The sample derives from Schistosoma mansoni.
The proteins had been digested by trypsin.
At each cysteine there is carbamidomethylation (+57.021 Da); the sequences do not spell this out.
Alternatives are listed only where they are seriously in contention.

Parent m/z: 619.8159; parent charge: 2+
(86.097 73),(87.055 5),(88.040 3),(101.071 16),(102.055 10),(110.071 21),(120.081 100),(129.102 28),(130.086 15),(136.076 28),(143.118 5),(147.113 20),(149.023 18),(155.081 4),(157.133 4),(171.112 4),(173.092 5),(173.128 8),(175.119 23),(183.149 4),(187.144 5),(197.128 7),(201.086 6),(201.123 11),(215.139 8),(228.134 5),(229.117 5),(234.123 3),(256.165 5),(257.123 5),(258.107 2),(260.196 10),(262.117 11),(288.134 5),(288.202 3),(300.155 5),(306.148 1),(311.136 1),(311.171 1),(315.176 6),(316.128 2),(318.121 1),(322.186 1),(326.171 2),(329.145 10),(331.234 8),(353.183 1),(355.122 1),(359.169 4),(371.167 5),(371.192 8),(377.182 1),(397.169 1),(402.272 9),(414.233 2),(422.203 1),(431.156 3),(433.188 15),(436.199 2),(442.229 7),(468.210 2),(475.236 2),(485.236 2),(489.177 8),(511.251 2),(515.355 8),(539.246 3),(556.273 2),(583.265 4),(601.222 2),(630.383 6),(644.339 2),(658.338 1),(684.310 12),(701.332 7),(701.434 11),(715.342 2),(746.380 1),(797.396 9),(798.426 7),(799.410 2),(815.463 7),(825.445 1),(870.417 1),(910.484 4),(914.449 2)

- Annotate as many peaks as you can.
  175.119 y1 +R, 436.199 y3 +TC, 583.265 y4 +F, 684.310 y5 +T, 797.396 y6 +I, 910.484 y7 +I, 201.086 b2 +AE, 329.145 b3 +Q, 442.229 b4 +I, 318.121 y2-NH3, 311.136 b3-H2O, 173.092 a2, 414.233 a4, 353.183 internal-EQI-H2O, 371.192 internal-EQI, 86.097 L/I immonium, 101.071 Q immonium, 102.055 E immonium, 120.081 F immonium

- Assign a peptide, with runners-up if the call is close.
  AEQIITFTCR, firm, 99%

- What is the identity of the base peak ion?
  m/z 120.081 is F immonium: the immonium ion of phenylalanine.